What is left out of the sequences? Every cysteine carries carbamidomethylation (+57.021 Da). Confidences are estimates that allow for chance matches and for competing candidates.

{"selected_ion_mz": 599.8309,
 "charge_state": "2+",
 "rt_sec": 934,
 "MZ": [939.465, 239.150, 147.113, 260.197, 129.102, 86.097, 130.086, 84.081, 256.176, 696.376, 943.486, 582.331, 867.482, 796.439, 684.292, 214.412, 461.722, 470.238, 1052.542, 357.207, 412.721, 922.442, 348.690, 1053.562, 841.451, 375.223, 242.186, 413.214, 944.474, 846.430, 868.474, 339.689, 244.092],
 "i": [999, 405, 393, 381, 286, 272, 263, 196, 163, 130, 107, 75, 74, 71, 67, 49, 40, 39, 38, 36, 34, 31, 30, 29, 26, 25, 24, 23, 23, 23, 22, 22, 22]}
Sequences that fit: {"VRPAGTNQDIK": "high"}
Modified residues: none
Calculated monoisotopic mass: 1197.6466 Da
Share of listed intensity explained: 91%
Backbone bonds with an ion: 7 of 10
Species: Dreissena polymorpha
Measured neutral mass: 1197.647 Da
Peak assignments:
84.081 → immonium K-NH3
86.097 → immonium L/I
129.102 → y(1)-H2O
130.086 → y(1)-NH3
147.113 → y(1)
239.150 → b(2)-NH3
242.186 → y(2)-H2O
244.092 → internal QD
256.176 → b(2)
260.197 → y(2)
339.689 → b(7)-H2O²⁺
348.690 → b(7)²⁺
357.207 → y(3)-H2O
375.223 → y(3)
412.721 → b(8)²⁺
461.722 → b(9)-NH3²⁺
470.238 → b(9)²⁺
582.331 → b(6)
696.376 → b(7)
846.430 → y(8)
922.442 → b(9)-NH3
939.465 → b(9)
943.486 → y(9)
1052.542 → b(10)

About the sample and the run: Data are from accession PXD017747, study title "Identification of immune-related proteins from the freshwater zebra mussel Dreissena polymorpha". The sample was taken from Dreissena polymorpha. enzyme=trypsin. The instrument was Q Exactive HF.